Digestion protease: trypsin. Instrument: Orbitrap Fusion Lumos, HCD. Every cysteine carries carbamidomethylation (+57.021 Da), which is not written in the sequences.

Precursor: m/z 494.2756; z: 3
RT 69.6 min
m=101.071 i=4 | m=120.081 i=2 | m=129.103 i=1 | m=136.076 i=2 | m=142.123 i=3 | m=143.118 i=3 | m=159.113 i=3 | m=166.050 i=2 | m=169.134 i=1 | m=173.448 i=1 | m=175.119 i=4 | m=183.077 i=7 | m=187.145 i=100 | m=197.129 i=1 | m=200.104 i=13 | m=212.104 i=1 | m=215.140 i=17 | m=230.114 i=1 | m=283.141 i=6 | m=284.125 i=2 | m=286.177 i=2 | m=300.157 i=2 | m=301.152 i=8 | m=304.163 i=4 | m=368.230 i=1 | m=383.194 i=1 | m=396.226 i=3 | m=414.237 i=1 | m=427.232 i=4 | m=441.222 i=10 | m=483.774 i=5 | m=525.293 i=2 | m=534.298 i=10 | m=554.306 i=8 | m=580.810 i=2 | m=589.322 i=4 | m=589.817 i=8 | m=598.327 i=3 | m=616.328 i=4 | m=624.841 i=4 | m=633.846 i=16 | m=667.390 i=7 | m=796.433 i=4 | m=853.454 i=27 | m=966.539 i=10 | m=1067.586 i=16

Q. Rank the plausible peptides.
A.
  TIAQTLGELLHER | 0.99

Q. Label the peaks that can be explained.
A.
- 187.145: a2
- 853.454: y7
- 215.140: b2
- 633.846: y11²⁺
- 1067.586: y9
- 200.104: AQ internal
- 441.222: y3
- 534.298: y9²⁺
- 966.539: y8
- 301.152: AQT internal
- 554.306: y4
- 589.817: y10-NH3²⁺
- 667.390: y5
- 283.141: AQT-H2O internal
- 483.774: y8²⁺
- 175.119: y1
- 101.071: immonium Q
- 796.433: y6
- 427.232: y7²⁺
- 304.163: y2
- 624.841: y11-H2O²⁺
- 598.327: y10²⁺
- 396.226: b4-H2O
- 286.177: b3
- 525.293: y9-H2O²⁺
- 300.157: LGE internal
- 230.114: QT internal
- 212.104: QT-H2O internal
- 197.129: b2-H2O
- 414.237: b4

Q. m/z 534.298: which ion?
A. The peak at m/z 534.298 is the ion y9²⁺, which here means the last 9 residues (TLGELLHER), charge 2+.

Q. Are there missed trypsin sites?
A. Zero.

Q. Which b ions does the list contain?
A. b2, b3 and b4.

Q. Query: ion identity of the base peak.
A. m/z 187.145 is assigned as a2, that is, the first 2 residues (TI), charge 1+, minus CO.